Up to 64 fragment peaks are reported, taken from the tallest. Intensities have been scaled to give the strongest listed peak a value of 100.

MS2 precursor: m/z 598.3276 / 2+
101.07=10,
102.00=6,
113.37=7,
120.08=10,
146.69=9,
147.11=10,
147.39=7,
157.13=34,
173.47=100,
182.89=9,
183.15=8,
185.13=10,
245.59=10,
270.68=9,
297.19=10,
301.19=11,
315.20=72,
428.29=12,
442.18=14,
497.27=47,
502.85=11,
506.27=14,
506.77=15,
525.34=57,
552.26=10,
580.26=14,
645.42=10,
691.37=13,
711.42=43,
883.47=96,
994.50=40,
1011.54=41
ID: ALQGDWPLPAK
Certainty: high, 99%
Monoisotopic mass: 1194.6397 Da
Explained intensity: 63%
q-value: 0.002
Precursor neutral mass: 1194.641 Da
Assigned peaks: 101.07 is Imm-Q, 147.11 is y1, 157.13 is a2, 185.13 is b2, 315.20 is y3, 428.29 is y4, 497.27 is y9-H2O^2, 506.27 is y9^2, 525.34 is y5, 711.42 is y6, 883.47 is y8, 994.50 is y9-NH3, 1011.54 is y9

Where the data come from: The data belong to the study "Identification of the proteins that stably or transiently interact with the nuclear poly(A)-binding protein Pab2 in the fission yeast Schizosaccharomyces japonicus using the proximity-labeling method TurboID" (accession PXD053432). The sample is from Schizosaccharomyces japonicus. Recorded for this sample: material: vegetative cells; genotype: parental strain (untagged); treatment: no bait (parental control); extract: streptavidin enrichment of biotinylated proteins. Digestion: trypsin. Mass spectrometer Orbitrap Fusion, fragmentation HCD.